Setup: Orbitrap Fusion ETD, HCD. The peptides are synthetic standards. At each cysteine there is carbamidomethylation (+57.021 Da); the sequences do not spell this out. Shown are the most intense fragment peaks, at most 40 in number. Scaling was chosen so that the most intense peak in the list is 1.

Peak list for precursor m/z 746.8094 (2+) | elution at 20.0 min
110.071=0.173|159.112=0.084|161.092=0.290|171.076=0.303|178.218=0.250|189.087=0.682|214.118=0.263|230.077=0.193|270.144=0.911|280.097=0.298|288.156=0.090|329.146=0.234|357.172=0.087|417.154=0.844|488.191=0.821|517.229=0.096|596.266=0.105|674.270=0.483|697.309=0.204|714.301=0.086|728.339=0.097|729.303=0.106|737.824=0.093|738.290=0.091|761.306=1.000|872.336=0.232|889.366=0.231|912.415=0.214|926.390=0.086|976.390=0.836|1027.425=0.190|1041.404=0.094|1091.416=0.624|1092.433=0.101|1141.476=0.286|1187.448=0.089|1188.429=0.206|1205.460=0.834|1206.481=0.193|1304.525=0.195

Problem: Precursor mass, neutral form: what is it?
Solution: 1491.604 Da, the result of (m/z minus 1.00728) times 2.

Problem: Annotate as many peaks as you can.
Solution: imm H 110.071, a2 161.092, b2-H2O 171.076, b2 189.087, int(VN) 214.118, int(ND) 230.077, b3-H2O 270.144, y2 280.097, b3 288.156, int(VND) 329.146, y3 417.154, y4 488.191, b5 517.229, y5 674.270, y6-CH4SO 697.309, b7-H2O 714.301, parent-NH3++ 738.290, y6 761.306, y7-NH3 872.336, y7 889.366, y8 976.390, y9-CH4SO 1027.425, y9 1091.416, y9 isotope 1092.433, y10-CH4SO 1141.476, y10-H2O 1187.448, y10-NH3 1188.429, y10 1205.460, y10 isotope 1206.481, y11 1304.525

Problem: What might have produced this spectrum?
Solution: TSVNDSQSWAHNM[Oxidation]
Posterior probability: 99%

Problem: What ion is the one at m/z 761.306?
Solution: m/z: 761.306 | Ion: y6 | Description: the last 6 residues (SWAHNM), charge 1+